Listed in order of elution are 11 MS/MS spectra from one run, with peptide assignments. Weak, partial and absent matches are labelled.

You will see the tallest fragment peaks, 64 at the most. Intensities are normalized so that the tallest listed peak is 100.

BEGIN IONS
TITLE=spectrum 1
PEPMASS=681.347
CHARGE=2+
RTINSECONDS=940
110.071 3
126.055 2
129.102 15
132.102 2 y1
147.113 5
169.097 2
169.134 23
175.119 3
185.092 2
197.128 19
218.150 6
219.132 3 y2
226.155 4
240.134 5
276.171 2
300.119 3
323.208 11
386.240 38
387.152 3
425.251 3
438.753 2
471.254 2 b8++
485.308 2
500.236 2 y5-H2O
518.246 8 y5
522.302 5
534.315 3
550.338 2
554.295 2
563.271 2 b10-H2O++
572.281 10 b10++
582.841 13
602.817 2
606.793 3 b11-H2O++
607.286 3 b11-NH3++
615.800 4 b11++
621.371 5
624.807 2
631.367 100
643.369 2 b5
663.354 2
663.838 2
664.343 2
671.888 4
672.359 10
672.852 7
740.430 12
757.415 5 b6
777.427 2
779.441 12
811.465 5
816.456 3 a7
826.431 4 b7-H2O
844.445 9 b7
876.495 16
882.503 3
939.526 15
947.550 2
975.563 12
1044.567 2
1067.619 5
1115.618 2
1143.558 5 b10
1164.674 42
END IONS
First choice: KRLNMNSPSDSI
Certainty: strong, 90%
Theoretical neutral mass: 1360.6769 Da
Bond coverage: 6 of 11
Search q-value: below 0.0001
Precursor neutral mass: 1360.679 Da
Order not fixed by the main ion series: K1-M5, S9-D10

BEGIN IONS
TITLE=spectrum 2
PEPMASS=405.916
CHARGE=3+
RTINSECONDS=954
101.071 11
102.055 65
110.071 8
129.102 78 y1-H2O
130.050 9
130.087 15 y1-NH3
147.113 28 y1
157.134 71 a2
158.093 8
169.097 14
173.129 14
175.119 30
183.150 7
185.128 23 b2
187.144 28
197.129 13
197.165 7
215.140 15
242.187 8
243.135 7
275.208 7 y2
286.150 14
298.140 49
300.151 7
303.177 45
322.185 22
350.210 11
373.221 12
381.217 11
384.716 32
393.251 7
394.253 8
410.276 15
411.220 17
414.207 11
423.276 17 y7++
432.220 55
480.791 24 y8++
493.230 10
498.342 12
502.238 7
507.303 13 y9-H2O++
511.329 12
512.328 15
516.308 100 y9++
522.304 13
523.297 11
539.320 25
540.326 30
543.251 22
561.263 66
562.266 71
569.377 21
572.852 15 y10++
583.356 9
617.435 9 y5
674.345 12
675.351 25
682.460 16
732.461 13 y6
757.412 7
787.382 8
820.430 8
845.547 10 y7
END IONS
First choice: ALADLDKTIKK
Certainty: very strong, 99%
Theoretical neutral mass: 1214.7234 Da
Bond coverage: 8 of 10
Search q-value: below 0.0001
Precursor neutral mass: 1214.726 Da
Order not fixed by the main ion series: K7-I9
Apparently also in the isolation window: KLAPLIR [z=2] - 175.119 [y1] | 242.187 [b2] | 410.276 [b4] | 498.342 [y4] | 569.377 [y5] | 682.460 [y6]

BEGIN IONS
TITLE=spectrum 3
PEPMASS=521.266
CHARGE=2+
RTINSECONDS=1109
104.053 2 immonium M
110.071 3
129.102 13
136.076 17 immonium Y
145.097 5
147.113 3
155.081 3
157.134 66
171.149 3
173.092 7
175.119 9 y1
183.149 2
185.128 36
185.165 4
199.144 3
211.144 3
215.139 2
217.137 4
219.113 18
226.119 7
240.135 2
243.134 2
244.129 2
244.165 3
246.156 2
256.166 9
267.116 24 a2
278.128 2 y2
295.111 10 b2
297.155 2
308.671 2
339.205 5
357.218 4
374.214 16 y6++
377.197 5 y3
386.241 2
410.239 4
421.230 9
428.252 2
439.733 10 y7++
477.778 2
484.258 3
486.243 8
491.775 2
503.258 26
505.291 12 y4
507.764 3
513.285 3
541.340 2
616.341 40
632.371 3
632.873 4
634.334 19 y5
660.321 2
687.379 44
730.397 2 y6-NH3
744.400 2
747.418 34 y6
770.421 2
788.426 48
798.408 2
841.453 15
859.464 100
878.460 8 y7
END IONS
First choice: YMLEKVCR
Certainty: very strong, 99%
Theoretical neutral mass: 1040.5147 Da
Bond coverage: 7 of 7
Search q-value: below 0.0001
Precursor neutral mass: 1040.517 Da
Order not fixed by the main ion series: none

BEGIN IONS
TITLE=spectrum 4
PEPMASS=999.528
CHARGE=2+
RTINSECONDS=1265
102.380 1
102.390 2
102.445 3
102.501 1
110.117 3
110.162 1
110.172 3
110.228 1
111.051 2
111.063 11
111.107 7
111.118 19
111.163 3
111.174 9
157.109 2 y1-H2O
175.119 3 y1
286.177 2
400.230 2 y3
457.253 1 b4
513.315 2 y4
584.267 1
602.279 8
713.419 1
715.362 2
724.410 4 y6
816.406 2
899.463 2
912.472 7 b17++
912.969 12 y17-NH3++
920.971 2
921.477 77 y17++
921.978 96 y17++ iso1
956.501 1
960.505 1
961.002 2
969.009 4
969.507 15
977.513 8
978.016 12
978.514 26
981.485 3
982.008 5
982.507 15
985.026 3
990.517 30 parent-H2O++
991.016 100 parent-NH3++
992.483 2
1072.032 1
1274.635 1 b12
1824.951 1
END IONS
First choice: RQTAPFSGMAARPNLPQR
Certainty: strong, 90%
Theoretical neutral mass: 1997.0377 Da
Bond coverage: 6 of 17
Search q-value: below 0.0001
Precursor neutral mass: 1997.041 Da
Order not fixed by the main ion series: Q2-A4, P5-R12, P13-N14, P16-Q17

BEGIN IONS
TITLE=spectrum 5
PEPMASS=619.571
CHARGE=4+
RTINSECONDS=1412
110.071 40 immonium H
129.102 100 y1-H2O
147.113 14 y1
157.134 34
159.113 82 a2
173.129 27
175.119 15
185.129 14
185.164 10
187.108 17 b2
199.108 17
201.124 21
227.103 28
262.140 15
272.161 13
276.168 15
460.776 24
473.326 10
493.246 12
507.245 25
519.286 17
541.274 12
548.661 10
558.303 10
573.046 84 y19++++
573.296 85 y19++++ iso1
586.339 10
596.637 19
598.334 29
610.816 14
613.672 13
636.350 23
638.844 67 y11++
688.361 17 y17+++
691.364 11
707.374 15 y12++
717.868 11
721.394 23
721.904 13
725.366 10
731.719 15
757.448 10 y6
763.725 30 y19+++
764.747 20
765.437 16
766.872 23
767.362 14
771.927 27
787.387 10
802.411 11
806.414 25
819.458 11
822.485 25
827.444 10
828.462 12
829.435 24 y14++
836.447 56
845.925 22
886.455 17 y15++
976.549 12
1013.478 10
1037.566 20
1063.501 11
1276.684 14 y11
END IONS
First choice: SVPEYKNPFHPSTYAHFVARK
Certainty: strong, 90%
Theoretical neutral mass: 2474.2495 Da
Bond coverage: 8 of 20
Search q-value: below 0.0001
Precursor neutral mass: 2474.255 Da
Order not fixed by the main ion series: S1-V2, P3-E4, Y5-K6, P8-F9, P11-A15, H16-R20
Apparently also in the isolation window: TVAFKASSALKD [z=2] - 201.124 [b2] | 262.140 [y2] | 272.161 [b3] | 691.364 [y7] | 819.458 [y8] | 976.549 [b10] | 1037.566 [y10]

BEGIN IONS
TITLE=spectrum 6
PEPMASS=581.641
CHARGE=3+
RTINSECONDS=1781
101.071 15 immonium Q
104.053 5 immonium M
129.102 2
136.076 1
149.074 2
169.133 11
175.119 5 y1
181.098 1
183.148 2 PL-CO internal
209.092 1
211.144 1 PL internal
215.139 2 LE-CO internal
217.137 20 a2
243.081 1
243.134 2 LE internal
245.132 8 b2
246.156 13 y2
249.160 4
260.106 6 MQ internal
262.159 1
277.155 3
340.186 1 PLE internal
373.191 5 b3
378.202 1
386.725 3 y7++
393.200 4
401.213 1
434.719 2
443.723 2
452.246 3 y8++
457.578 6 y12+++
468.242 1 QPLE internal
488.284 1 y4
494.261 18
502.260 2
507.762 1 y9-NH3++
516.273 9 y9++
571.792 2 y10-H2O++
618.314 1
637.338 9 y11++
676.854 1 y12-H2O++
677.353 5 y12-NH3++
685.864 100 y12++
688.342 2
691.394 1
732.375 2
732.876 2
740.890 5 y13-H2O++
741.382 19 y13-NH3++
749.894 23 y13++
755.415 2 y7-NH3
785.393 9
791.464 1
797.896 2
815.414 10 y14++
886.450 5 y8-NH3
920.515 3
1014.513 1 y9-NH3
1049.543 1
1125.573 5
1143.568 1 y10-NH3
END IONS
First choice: IMQPLEQMGARIEAR
Certainty: very strong, 99%
Theoretical neutral mass: 1741.8967 Da
Bond coverage: 10 of 14
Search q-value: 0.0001
Precursor neutral mass: 1741.901 Da
Order not fixed by the main ion series: L5-E6, G9-R11, I12-E13
Apparently also in the isolation window: LYTPWTPER [z=2] - 277.155 [b2] | 378.202 [b3] | 401.213 [y3] | 502.260 [y4] | 688.342 [y5] | 785.393 [y6]

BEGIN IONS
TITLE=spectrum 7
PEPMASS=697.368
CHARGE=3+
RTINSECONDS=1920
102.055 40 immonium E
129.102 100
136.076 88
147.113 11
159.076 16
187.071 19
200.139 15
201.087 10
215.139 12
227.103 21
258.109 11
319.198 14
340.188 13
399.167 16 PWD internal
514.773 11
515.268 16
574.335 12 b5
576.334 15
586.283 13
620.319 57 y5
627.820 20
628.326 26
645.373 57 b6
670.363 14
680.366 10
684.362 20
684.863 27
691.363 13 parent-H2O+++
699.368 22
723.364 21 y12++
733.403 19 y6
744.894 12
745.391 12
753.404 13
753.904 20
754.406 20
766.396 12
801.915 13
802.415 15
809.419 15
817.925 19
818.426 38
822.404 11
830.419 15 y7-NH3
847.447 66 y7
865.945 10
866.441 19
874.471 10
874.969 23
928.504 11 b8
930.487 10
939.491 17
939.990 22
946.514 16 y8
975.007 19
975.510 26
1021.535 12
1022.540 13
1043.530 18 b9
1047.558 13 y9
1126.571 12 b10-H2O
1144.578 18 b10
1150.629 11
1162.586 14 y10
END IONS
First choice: KGQFLAPWDTVNIGEKMR
Certainty: strong, 90%
Theoretical neutral mass: 2089.0779 Da
Bond coverage: 8 of 17
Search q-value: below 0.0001
Precursor neutral mass: 2089.082 Da
Order not fixed by the main ion series: K1-L5, P7-W8, G14-R18

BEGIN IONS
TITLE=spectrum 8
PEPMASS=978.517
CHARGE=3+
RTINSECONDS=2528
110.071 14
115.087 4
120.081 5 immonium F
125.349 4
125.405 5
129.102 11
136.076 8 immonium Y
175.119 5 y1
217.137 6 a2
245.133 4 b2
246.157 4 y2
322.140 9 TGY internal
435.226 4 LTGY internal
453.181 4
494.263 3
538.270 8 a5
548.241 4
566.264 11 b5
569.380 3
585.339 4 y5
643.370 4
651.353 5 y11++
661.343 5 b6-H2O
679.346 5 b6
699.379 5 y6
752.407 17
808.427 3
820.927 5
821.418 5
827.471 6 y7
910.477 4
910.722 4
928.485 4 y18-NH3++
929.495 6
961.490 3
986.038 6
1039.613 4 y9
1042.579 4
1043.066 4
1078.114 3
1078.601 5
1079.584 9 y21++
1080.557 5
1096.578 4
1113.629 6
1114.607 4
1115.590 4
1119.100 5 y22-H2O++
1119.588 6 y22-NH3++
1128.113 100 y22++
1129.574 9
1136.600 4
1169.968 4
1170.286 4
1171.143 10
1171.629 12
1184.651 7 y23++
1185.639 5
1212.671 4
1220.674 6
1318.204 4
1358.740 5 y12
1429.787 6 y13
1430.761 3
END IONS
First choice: MLTGYLPPTSGTATIAGFDIVKNPLEAR
Certainty: strong, 90%
Theoretical neutral mass: 2932.5368 Da
Bond coverage: 13 of 27
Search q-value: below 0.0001
Precursor neutral mass: 2932.529 Da
Order not fixed by the main ion series: M1-L2, T3-Y5, P8-I15, F18-D19, I20-V21, P24-E26

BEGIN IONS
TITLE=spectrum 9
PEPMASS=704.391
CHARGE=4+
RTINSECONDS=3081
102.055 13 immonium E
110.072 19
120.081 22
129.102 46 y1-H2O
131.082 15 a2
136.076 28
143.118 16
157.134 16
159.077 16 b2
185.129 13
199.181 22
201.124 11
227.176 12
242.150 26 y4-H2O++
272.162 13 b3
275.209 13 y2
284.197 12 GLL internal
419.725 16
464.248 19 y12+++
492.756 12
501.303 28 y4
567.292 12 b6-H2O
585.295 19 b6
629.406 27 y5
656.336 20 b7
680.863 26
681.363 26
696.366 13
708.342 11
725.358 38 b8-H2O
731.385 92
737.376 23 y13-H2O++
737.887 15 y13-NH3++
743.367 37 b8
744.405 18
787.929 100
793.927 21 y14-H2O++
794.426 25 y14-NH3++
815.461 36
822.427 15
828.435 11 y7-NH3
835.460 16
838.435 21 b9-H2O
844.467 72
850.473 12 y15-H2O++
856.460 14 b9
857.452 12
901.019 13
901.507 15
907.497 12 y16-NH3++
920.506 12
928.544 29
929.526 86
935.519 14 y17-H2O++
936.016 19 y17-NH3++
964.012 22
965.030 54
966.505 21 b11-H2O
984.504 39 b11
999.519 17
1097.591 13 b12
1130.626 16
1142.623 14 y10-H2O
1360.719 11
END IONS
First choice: SALQNAASIAGLLLTTECVITDKPEKK
Certainty: strong, 90%
Theoretical neutral mass: 2813.5208 Da
Bond coverage: 12 of 26
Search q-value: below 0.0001
Precursor neutral mass: 2813.535 Da
Order not fixed by the main ion series: S1-A2, Q4-A6, A10-G11, L13-T15, T16-D22, P24-E25

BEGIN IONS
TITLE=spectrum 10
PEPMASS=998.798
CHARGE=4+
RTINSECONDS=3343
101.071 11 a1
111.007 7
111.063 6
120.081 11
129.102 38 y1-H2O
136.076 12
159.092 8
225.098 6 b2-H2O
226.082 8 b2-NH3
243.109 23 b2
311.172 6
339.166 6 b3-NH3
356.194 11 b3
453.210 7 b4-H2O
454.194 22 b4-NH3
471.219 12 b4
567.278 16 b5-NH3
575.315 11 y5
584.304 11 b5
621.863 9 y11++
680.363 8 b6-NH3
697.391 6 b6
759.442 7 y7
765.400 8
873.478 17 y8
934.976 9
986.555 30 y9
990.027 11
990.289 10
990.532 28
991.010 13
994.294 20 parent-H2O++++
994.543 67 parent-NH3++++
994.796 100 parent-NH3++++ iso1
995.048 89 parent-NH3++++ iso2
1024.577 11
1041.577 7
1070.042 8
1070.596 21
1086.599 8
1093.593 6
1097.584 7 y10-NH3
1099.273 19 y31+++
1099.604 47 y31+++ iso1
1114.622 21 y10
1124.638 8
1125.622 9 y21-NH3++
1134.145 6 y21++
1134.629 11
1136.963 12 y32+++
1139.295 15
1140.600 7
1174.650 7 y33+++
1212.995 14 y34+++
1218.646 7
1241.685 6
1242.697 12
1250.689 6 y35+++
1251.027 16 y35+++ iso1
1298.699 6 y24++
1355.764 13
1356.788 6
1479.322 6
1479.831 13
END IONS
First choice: QNIDLISSANKVLDDVKDNAAVEIAIKQLNALTQQAK
Certainty: strong, 90%
Theoretical neutral mass: 3991.1590 Da
Bond coverage: 13 of 36
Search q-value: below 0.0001
Precursor neutral mass: 3991.163 Da
Order not fixed by the main ion series: Q1-N2, S7-L13, D14-V16, K17-I26, A31-L32, T33-K37

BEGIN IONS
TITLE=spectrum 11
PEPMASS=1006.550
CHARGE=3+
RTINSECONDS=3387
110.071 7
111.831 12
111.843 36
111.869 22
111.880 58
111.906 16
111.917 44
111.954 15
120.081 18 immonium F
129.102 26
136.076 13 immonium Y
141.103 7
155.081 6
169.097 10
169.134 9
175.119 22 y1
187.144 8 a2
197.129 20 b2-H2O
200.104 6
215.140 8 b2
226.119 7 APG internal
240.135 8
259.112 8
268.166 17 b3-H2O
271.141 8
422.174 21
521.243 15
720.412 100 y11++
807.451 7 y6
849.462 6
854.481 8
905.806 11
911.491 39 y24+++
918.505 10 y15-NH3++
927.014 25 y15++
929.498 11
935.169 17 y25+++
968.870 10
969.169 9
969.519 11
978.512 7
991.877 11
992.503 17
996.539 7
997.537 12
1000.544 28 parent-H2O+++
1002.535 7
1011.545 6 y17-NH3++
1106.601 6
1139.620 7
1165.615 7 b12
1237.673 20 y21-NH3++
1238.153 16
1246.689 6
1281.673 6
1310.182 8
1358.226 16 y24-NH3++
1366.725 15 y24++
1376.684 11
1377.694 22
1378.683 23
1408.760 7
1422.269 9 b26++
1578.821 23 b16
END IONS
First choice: LTAPGSPLLEADRAADYILSRFFPQLR
Certainty: weak, 60%
Competing matches: anything else [weak, 40%]
Precursor neutral mass: 3016.628 Da

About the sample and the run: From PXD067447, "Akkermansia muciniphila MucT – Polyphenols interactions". The specimen is from Akkermansia muciniphila ATCC BAA-835. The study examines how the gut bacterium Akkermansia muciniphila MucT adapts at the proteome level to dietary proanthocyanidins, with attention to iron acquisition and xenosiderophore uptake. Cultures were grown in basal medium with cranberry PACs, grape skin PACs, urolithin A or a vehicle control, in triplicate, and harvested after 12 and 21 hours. Sample conditions: strain: MucT (ATCC BAA-835); material: cells; medium: basal medium; treatment: vehicle control; time: 21 h. The digesting enzyme was trypsin. Instrument: Orbitrap Exploris 480, HCD.